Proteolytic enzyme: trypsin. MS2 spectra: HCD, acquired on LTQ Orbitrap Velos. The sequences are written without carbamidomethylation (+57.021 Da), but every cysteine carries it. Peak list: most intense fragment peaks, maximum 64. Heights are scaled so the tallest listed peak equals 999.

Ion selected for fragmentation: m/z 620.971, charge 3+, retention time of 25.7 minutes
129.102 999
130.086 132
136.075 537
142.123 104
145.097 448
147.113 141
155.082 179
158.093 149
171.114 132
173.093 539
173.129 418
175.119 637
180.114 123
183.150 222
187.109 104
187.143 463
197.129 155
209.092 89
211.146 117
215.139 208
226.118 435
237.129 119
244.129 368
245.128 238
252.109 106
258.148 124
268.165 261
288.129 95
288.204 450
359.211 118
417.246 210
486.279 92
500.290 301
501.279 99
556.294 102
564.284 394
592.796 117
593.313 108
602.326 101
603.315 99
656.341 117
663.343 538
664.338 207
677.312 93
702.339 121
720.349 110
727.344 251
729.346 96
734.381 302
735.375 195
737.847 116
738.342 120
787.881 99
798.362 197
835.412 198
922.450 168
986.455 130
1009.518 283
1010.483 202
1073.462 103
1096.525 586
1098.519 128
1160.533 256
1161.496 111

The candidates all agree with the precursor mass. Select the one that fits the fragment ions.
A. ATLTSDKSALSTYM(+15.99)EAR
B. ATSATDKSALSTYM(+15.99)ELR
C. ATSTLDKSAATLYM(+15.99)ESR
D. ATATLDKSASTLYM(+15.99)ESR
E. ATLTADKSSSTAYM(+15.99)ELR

E
Tally of matched b and y ions: 4 for A, 6 for B, 3 for C, 5 for D and 10 for E.

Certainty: 0.99
Ions assigned:
  136.075 Imm-Y
  145.097 a(2)+
  155.082 b(2)-H2O+
  158.093 y(1)-NH3+
  173.093 b(2)+
  175.119 y(1)+
  268.165 b(3)-H2O+
  288.204 y(2)+
  417.246 y(3)+
  564.284 y(4)+
  663.343 y(5)-CH4SO+
  702.339 y(12)++
  727.344 y(5)+
  729.346 y(13)-NH3++
  734.381 y(6)-CH4SO+
  737.847 y(13)++
  986.455 y(8)+
  1096.525 y(10)-CH4SO+
  1160.533 y(10)+